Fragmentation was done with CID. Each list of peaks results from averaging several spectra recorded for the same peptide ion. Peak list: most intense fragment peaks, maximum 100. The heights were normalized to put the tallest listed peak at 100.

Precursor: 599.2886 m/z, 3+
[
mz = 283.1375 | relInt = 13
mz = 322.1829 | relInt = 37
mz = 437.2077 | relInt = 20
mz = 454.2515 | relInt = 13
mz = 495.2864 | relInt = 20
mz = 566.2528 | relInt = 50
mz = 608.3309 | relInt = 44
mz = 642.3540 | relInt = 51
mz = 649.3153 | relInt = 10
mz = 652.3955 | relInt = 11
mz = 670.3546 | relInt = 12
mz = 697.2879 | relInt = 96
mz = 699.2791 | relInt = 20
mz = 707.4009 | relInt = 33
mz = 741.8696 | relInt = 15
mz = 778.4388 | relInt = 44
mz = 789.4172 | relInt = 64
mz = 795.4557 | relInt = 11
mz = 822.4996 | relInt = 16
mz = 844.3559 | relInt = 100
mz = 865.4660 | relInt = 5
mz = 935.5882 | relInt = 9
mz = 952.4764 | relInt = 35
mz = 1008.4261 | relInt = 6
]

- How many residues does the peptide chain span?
  14 amino acid residues.

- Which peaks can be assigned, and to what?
  - 322.18: y2+
- 437.21: y3+
- 495.29: b5+
- 566.25: y4+
- 642.35: b6+
- 697.29: y5+
- 789.42: b7+
- 844.36: y6+
- 952.48: b8+

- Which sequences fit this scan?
  KPPTAFFYFMEDFR (99%)